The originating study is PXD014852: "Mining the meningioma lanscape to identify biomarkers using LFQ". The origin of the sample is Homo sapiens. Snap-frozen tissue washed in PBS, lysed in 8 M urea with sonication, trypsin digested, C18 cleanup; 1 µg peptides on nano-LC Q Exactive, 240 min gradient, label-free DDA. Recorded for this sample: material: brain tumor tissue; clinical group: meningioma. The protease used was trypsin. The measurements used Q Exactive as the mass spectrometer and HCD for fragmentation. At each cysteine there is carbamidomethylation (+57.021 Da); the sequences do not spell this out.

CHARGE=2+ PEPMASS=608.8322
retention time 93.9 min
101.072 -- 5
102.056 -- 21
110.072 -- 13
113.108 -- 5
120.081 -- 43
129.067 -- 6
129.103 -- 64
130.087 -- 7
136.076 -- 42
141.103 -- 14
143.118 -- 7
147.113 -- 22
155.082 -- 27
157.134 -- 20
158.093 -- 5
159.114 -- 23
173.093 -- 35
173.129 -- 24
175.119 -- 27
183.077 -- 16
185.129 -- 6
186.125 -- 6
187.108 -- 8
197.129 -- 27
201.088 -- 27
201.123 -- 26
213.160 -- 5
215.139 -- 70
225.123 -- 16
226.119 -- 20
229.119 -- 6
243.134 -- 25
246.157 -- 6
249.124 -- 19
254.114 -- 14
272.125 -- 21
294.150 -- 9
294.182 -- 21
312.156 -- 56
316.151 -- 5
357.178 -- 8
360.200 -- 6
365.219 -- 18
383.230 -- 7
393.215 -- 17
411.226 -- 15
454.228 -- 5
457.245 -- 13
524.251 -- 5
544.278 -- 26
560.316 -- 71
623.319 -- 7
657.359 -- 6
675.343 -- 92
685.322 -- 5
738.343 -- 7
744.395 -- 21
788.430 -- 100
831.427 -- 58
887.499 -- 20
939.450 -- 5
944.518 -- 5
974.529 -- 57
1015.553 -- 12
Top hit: ELSVLDSLNAR
Chance of being right: 99%
PTMs: none; Monoisotopic mass: 1215.6459 Da; Intensity explained: 49%; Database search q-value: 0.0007; From protein: AP-3 complex subunit delta-1 (AP3D1, O14617); Observed mass: 1215.650 Da; Termini: one end was not made by the enzyme
Peak identities:
101.072 -- 5 "none"
102.056 -- 21 "a1"
110.072 -- 13 "none"
113.108 -- 5 "none"
120.081 -- 43 "none"
129.067 -- 6 "none"
129.103 -- 64 "none"
130.087 -- 7 "none"
136.076 -- 42 "none"
141.103 -- 14 "none"
143.118 -- 7 "none"
147.113 -- 22 "none"
155.082 -- 27 "none"
157.134 -- 20 "none"
158.093 -- 5 "y1-NH3"
159.114 -- 23 "internal SV-CO"
173.093 -- 35 "none"
173.129 -- 24 "internal LS-CO"
175.119 -- 27 "y1"
183.077 -- 16 "none"
185.129 -- 6 "none"
186.125 -- 6 "none"
187.108 -- 8 "internal SV"
197.129 -- 27 "none"
201.088 -- 27 "none"
201.123 -- 26 "internal LS"
213.160 -- 5 "internal VL"
215.139 -- 70 "a2"
225.123 -- 16 "b2-H2O"
226.119 -- 20 "none"
229.119 -- 6 "internal LD"
243.134 -- 25 "b2"
246.157 -- 6 "y2"
249.124 -- 19 "none"
254.114 -- 14 "none"
272.125 -- 21 "none"
294.150 -- 9 "none"
294.182 -- 21 "none"
312.156 -- 56 "b3-H2O"
316.151 -- 5 "internal LDS"
357.178 -- 8 "none"
360.200 -- 6 "y3"
365.219 -- 18 "none"
383.230 -- 7 "none"
393.215 -- 17 "none"
411.226 -- 15 "b4-H2O"
454.228 -- 5 "none"
457.245 -- 13 "none"
524.251 -- 5 "none"
544.278 -- 26 "none"
560.316 -- 71 "y5"
623.319 -- 7 "none"
657.359 -- 6 "none"
675.343 -- 92 "y6"
685.322 -- 5 "none"
738.343 -- 7 "none"
744.395 -- 21 "none"
788.430 -- 100 "y7"
831.427 -- 58 "none"
887.499 -- 20 "y8"
939.450 -- 5 "none"
944.518 -- 5 "none"
974.529 -- 57 "y9"
1015.553 -- 12 "none"